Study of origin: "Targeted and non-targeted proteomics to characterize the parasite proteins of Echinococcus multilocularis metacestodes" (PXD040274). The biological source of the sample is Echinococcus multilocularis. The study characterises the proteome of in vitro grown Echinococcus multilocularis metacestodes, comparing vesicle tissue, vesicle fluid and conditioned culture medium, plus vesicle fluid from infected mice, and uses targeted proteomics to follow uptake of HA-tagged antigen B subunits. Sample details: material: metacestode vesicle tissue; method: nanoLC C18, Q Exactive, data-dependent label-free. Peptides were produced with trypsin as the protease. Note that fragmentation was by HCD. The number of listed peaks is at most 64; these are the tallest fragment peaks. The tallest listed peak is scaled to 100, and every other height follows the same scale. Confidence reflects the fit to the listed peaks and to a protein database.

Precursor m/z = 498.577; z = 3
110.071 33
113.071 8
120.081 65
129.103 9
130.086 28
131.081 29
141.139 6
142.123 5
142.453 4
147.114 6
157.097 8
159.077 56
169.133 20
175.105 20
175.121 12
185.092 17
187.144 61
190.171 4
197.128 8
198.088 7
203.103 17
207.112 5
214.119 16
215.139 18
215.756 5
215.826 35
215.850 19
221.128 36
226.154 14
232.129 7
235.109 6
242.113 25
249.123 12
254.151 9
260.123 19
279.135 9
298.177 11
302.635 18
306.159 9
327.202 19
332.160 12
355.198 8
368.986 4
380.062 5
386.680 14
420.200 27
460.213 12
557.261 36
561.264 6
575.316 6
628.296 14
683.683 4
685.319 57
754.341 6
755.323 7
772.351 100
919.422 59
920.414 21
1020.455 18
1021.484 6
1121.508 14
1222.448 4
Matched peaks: 175.121 y1 +R, 306.159 y2 +M, 420.200 y3 +N, 557.261 y4 +H, 279.135 y4++, 628.296 y5 +A, 685.319 y6 +G, 772.351 y7 +S, 386.680 y7++, 919.422 y8 +F, 460.213 y8++, 1020.455 y9 +T, 1121.508 y10 +T, 561.264 y10++, 159.077 b2 +TG, 260.123 b3 +T, 754.341 y7-H2O, 755.323 y7-NH3, 242.113 b3-H2O, 355.198 b4-H2O, 131.081 a2, 232.129 a3, 185.092 internal TT-H2O, 187.144 internal TI-CO, 197.128 internal TI-H2O, 203.103 internal TT, 207.112 internal FS-CO, 215.139 internal TI, 221.128 internal TF-CO, 235.109 internal FS, 249.123 internal TF, 110.071 Imm-H, 120.081 Imm-F
Peptide: TGTITTFSGAHNMR (prob. 99%)
Explained intensity: 71%
Cleavages seen: 12 of 13
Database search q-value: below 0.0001
Protein: Elongation factor 2 (EmuJ_000865300, A0A068Y960)
Position in protein: 474-487
Organism: Echinococcus multilocularis
Neutral mass: 1492.709 Da